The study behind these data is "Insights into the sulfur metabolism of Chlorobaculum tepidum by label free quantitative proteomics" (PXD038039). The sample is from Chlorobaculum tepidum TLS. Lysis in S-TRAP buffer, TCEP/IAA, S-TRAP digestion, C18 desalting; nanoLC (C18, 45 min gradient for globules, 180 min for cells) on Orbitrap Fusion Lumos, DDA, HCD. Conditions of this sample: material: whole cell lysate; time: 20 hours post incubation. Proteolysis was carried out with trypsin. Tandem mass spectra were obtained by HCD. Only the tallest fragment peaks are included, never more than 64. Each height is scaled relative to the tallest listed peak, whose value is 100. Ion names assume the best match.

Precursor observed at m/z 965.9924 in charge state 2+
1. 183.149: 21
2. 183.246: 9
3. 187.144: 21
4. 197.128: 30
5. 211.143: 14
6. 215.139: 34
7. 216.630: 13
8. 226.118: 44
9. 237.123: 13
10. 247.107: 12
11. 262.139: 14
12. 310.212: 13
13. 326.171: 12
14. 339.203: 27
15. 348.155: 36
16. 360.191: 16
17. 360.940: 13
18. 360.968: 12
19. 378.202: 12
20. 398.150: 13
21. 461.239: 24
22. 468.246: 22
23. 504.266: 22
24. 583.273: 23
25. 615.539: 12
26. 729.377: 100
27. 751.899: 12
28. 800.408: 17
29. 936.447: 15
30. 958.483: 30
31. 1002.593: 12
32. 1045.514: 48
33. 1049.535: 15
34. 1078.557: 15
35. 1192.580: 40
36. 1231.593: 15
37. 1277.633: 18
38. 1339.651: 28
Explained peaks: 187.144: a2+, 197.128: b2-H2O+, 215.139: b2+, 226.118: internal-PQ, 262.139: y2+, 339.203: internal-PQI, 360.191: b3-H2O+, 378.202: b3+, 461.239: b4-H2O+, 468.246: internal-PQIE, 504.266: y4+, 583.273: internal-PQIED, 729.377: y6+, 800.408: y7+, 958.483: y9+, 1045.514: y10+, 1192.580: y11+, 1339.651: y12+
Best candidate: LTYTLFFSGTAPQIEDK
Assignment confidence: almost certain
Modified residues: none
Precursor error: -1.1 ppm
Protein's organism: Chlorobaculum tepidum
Neutral mass: 1929.970 Da
Order taken from the database: L1-T2, T4-L5, G9-T10, P12-Q13, I14-E15, D16-K17